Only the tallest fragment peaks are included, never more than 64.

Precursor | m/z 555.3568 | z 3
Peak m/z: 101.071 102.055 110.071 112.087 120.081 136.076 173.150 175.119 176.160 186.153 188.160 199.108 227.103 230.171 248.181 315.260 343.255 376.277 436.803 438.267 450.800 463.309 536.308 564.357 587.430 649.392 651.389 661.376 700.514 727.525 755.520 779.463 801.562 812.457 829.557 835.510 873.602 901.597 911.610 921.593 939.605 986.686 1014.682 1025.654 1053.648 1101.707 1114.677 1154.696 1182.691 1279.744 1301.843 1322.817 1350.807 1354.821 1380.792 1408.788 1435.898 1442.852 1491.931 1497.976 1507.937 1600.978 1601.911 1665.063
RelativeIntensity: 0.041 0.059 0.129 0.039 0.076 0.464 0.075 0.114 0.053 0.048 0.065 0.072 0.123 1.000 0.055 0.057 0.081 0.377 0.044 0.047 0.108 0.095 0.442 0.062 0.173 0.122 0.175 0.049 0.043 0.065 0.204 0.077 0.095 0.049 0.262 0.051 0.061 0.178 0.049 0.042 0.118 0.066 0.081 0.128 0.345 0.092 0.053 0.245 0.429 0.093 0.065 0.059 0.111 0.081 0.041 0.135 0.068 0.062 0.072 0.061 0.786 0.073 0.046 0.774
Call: (+229.16)-LK(+229.16)EAISTSK(+229.16)
Estimated probability: 0.90
Close rivals: none
Precursor mass error: -0.2 ppm | Protein match: Synaptosomal-associated protein 29 (SNAP29, O95721) | Residues: 146-154 | Species: Homo sapiens | Observed mass: 1663.049 Da | Order not shown by the fragments: none
Peak assignments: y1 376.277, y2 463.309, y3 564.357, y4 651.389, y6 835.510, b1 343.255, b2 700.514, b3 829.557, b4^2+ 450.800, a1 315.260, a3 801.562, imm E 102.055, intact tag 230.171

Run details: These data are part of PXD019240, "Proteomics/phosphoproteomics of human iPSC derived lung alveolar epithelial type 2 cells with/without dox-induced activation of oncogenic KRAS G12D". The sample was obtained from Homo sapiens. Experimental condition: strain: iPSC line with NKX2-1 GFP and SFTPC tdTomato reporters; material: iPSC-derived alveolar epithelial type 2 cells; genotype: doxycycline-inducible KRAS G12D in AAVS1; extract: whole proteome; tmt mix: doxycycline vs vehicle. Proteins were digested with trypsin. Mass spectrometer used: Q Exactive HF-X. Note that fragments of known charge are reported as if singly charged.